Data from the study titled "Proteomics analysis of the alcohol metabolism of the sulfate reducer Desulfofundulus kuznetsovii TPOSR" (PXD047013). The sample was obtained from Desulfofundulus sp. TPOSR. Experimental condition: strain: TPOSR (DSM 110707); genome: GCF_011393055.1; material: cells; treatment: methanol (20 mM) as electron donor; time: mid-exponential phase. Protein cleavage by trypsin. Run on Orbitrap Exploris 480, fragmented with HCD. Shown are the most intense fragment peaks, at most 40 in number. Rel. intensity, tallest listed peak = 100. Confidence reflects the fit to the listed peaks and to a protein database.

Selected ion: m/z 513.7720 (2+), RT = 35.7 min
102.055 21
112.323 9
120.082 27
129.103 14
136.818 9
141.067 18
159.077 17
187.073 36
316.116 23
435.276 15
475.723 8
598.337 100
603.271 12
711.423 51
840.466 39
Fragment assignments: 435.276 is y(3)+, 598.337 is y(4)+, 711.423 is y(5)+, 840.466 is y(6)+, 187.073 is b(2)+, 316.116 is b(3)+, 159.077 is a(2)+, 102.055 is E immonium, 120.082 is F immonium
Candidate peptides:
  ADEIYRFL, 98%
Mods: none
Molecular formula: C48H71N11O14
Theoretical neutral mass: 1025.5182 Da
Precursor mass error: +10.9 ppm
Bonds covered: 4 of 7
Precursor neutral mass: 1025.529 Da
Peptide ends: one end was not made by the enzyme